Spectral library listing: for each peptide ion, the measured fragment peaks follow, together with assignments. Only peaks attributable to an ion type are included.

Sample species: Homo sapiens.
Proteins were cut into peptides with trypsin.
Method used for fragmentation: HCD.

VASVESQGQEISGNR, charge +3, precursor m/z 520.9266
143.118 15 a2
159.113 12 int SV-CO
171.113 16 b2
175.120 10 y1
186.088 14 int QG
187.108 7 int SV
216.099 7 int SQ
229.119 4 int VE
240.135 14 b3-H2O
258.145 12 b3
316.150 5 int SVE
339.204 7 b4-H2O
346.185 23 y3
387.188 6 int ASVE
393.201 5 y7-H2O++
416.192 8 y4-NH3
433.216 100 y4
468.246 4 b5-H2O
486.258 6 b5
546.301 54 y5
657.330 9 y6-H2O
675.344 46 y6
683.334 4 b7-H2O
803.398 5 y7
843.391 7 y8-NH3
860.424 21 y8
1015.474 5 b10
1075.512 6 y10
How sure: very high, 99%

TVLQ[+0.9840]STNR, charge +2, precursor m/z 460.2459
173.129 100 a2
175.119 6 y1
183.113 5 b2-H2O
201.123 46 b2
215.139 6 int LQ[+0.9840]-CO
243.134 8 int LQ[+0.9840]
289.161 1 y2
314.207 5 b3
330.163 2 int LQ[+0.9840]S
351.182 1 y6-H2O++
360.186 2 y6++
390.209 4 y3
477.242 39 y4
588.276 5 y5-H2O
606.285 30 y5
701.353 2 y6-H2O
702.345 2 y6-NH3
719.369 93 y6
How sure: very high, 99%